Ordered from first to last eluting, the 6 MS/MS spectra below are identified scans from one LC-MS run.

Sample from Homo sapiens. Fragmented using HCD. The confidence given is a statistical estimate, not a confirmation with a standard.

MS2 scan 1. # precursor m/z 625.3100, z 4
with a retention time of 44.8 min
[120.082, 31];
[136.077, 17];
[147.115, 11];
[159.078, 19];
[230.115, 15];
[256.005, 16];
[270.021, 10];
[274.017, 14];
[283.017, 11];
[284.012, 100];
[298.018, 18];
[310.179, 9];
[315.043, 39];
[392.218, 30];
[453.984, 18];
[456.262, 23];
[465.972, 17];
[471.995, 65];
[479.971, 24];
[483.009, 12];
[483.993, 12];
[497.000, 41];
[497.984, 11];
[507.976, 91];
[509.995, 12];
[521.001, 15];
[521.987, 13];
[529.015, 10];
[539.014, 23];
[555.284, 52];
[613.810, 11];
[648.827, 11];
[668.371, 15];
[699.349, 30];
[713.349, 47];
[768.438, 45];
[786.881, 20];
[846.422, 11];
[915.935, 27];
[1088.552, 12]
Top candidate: RDIAAGDFIEHAEFSGNLYGTSK (99%)
Protein's organism: Homo sapiens | Stretches of unproven order: R1-A4, A5-D7, I9-E10, H11-A12, S15-N17, G20-S22
Ion assignments:
120.082,imm(F)
136.077,imm(Y)
147.115,y1
392.218,y4
456.262,b4
555.284,y5
648.827,b12^2
668.371,y6
699.349,b7
713.349,b13^2
786.881,b14^2
846.422,b8
915.935,b17^2
1088.552,b10

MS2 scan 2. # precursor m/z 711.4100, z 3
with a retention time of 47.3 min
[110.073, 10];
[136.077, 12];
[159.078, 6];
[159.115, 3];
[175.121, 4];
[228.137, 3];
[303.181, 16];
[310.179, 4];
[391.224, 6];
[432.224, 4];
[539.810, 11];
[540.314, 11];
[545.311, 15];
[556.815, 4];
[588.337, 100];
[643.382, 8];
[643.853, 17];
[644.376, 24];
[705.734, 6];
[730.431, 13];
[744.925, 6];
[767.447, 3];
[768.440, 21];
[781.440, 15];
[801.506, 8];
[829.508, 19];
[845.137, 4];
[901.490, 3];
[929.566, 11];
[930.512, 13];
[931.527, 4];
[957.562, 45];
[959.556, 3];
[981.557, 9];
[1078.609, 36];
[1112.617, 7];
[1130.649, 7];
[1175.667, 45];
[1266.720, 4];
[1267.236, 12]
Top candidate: RPIYISVQPPSLHVLEQR (99%)
Protein's organism: Homo sapiens | Stretches of unproven order: R1-S6, S11-L12
Ion assignments:
110.073,imm(H)
136.077,imm(Y)
175.121,y1
228.137,int(VQ)
303.181,y2
391.224,y6^2
432.224,y3
539.810,y9^2
540.314,y9^2 M+1
545.311,y4
588.337,y10^2
643.853,y11-NH3^2
644.376,y5
705.734,parent-NH3^3
730.431,b6
744.925,b13^2
781.440,y6
801.506,a7
829.508,b7
929.566,a8
931.527,y16-NH3^2
957.562,b8
981.557,y8
1078.609,y9
1175.667,y10

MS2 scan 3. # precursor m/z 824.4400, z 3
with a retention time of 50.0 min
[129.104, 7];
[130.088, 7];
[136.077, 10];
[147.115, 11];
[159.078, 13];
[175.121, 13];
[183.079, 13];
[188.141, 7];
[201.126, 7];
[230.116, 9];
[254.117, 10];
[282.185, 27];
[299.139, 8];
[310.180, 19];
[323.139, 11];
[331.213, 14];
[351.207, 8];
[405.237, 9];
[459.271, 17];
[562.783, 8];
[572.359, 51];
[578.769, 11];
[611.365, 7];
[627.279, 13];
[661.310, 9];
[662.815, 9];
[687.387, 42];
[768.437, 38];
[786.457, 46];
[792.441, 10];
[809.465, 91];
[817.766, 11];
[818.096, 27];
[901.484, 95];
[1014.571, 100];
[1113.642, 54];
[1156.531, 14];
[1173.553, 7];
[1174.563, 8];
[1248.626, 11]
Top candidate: AVQAVQAM(ox)NRIC(cam)VLDVDLQGVR (90%)
Protein's organism: Homo sapiens | Stretches of unproven order: A1-C12, G20-V21
Ion assignments:
175.121,y1
331.213,y3
459.271,y4
572.359,y5
687.387,y6
786.457,y7
901.484,y8
1014.571,y9
1113.642,y10

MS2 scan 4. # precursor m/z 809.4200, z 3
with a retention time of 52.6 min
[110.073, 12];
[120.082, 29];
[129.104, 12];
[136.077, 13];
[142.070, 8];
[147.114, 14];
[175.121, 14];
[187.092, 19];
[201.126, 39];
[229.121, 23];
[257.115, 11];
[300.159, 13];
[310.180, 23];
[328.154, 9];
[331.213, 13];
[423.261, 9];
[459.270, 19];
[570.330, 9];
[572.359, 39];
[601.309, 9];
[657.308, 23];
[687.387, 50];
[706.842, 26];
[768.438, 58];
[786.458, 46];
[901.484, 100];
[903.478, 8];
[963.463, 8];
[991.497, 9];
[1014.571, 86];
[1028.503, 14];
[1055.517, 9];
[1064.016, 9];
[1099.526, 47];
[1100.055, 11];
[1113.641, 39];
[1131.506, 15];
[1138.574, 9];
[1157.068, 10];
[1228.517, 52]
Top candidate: (ac)-VQAVQAMNRIC(cam)VLDVDLQGVR (90%)
Protein's organism: Homo sapiens | Stretches of unproven order: V1-C11, G19-V20
Ion assignments:
175.121,y1
201.126,int(LD-CO)
229.121,int(LD)
331.213,y3
459.270,y4
572.359,y5
687.387,y6
786.458,y7
901.484,y8
1014.571,y9
1113.641,y10

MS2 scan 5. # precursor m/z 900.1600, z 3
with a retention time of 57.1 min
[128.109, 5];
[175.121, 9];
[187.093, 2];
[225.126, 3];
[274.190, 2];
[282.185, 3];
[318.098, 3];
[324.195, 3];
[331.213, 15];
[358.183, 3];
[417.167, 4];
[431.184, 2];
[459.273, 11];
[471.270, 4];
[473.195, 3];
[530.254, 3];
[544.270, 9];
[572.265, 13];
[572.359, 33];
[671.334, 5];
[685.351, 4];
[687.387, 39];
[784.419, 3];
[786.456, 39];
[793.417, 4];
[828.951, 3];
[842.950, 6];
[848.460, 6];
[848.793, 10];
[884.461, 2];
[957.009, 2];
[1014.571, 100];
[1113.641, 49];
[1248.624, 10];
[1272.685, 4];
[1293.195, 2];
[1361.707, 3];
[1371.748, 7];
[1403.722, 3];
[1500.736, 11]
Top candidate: KVAVQAVQAM(ox)NRIC(cam)VLDVDLQGVR (90%)
Protein's organism: Homo sapiens | Stretches of unproven order: K1-M10, N11-C14, L16-D17
Ion assignments:
175.121,y1
274.190,y2
282.185,b3-NH3
331.213,y3
459.273,y4
544.270,int(NRIC(cam))
572.359,y5
687.387,y6
784.419,b14-H2O^2
786.456,y7
828.951,y14^2
884.461,y8-NH3
1014.571,y9
1113.641,y10

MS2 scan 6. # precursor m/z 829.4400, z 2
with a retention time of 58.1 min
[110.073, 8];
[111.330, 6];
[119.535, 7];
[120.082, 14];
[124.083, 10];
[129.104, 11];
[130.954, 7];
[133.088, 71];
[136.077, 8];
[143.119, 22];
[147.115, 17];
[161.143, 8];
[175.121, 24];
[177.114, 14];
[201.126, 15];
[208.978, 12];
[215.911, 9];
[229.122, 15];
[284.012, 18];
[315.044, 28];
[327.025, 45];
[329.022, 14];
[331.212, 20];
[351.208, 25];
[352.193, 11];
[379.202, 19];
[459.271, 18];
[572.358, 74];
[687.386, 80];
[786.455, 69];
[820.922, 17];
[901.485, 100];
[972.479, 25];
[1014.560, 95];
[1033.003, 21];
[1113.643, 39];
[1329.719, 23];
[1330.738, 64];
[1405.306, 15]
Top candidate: N(deam)RIC(cam)VLDVDLQGVR (85%); else NR(cit)IC(cam)VLDVDLQGVR (5%); else NRIC(cam)VLDVDLQGVR at M+1 (5%)
Protein's organism: Homo sapiens | Stretches of unproven order: N1-C4, G12-V13
Ion assignments for the first candidate:
175.121,y1
201.126,int(LD-CO)
229.122,int(LD)
331.212,y3
459.271,y4
572.358,y5
687.386,y6
786.455,y7
901.485,y8
1014.560,y9
1113.643,y10